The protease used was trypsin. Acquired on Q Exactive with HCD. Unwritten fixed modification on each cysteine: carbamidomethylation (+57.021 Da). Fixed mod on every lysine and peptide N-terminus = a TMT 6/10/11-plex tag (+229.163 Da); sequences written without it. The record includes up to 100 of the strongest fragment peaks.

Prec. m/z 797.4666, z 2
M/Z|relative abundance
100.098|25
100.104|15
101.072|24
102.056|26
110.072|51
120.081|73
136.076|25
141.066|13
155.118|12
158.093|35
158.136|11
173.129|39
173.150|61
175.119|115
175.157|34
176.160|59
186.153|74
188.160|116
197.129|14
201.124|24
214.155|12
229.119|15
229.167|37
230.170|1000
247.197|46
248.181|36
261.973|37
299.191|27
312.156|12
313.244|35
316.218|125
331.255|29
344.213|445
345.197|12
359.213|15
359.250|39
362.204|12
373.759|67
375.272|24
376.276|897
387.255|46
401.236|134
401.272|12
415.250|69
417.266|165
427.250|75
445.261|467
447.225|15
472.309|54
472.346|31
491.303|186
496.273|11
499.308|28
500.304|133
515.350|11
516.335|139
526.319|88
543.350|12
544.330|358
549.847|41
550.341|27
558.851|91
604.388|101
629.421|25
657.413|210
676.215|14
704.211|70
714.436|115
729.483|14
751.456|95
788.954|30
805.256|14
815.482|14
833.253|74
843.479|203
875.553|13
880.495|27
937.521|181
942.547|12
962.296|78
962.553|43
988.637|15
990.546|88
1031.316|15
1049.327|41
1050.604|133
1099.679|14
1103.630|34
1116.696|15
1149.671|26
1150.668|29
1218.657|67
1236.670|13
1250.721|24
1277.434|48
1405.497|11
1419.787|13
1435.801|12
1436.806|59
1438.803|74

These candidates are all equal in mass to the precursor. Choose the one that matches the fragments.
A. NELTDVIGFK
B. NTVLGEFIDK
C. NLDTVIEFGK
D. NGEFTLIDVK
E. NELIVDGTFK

B, namely NTVLGEFIDK. Matched b and y ions by option: 4 for A, 18 for B, 4 for C, 5 for D and 4 for E.

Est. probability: 0.99
Assignments: 102.06: imm. E; 120.08: imm. F; 173.13: internal TV-CO; 201.12: internal TV; 229.12: internal ID; 230.17: intact tag; 316.22: a1; 344.21: b1; 359.25: y1-NH3; 376.28: y1; 417.27: a2; 427.25: b2-H2O; 445.26: b2; 447.23: internal LGEF; 491.30: y2; 516.34: a3; 526.32: b3-H2O; 544.33: b3; 604.39: y3; 629.42: a4; 657.41: b4; 714.44: b5; 751.46: y4; 788.95: precursor-NH3^2; 815.48: a6; 843.48: b6; 880.50: y5; 937.52: y6; 962.55: a7; 990.55: b7; 1050.60: y7; 1103.63: b8; 1149.67: y8; 1150.67: y8+i; 1218.66: b9; 1250.72: y9